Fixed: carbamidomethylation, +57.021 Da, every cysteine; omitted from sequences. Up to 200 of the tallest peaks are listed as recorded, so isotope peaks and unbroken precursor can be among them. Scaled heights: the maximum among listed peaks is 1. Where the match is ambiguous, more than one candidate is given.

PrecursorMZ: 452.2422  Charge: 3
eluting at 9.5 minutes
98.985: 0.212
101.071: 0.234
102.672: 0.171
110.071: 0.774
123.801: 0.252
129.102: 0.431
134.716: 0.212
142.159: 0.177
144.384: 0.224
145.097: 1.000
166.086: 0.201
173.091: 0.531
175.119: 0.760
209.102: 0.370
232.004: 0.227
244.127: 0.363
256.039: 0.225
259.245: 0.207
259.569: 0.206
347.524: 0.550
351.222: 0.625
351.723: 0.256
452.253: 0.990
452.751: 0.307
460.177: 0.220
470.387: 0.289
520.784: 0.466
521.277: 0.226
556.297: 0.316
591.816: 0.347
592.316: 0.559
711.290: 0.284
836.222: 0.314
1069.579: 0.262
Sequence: TAAAHSDSVAIRR
Match probability: 90%
Molecular formula: C55H95N21O19
Monoisotopic mass: 1353.7113 Da
Bond coverage: 5 of 12
Protein: Carbamoyl phosphate synthase large chain (carB, A0A0K2GFT3)
Position in protein: 1029-1041
Protein's organism: Nitrospira moscoviensis
Observed mass: 1353.705 Da
Order not fixed by the main ion series: T1-A2, H5-D7, S8-R12
Fragment matches:
m/z 145.097: a2
m/z 110.071: imm(H)
m/z 175.119: y1
m/z 351.222: y6^2
m/z 173.091: b2
m/z 520.784: y9^2
m/z 209.102: int AH
m/z 244.127: b3
m/z 591.816: y11^2
m/z 556.297: y10^2
m/z 351.723: y6^2 13C

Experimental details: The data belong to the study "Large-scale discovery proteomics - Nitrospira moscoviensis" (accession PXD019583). The specimen is from Nitrospira moscoviensis. Recorded for this sample: run type: fraction series; strain: M-1; genome: NZ_CP011801.1; material: cells; medium: NOB mineral salts medium with nitrite; setting: membrane bioreactor, steady state; extract: soluble protein fraction, high pH reversed-phase fractionated; fraction: high pH fraction 8. The protease used was trypsin. Which instrument? Q Exactive.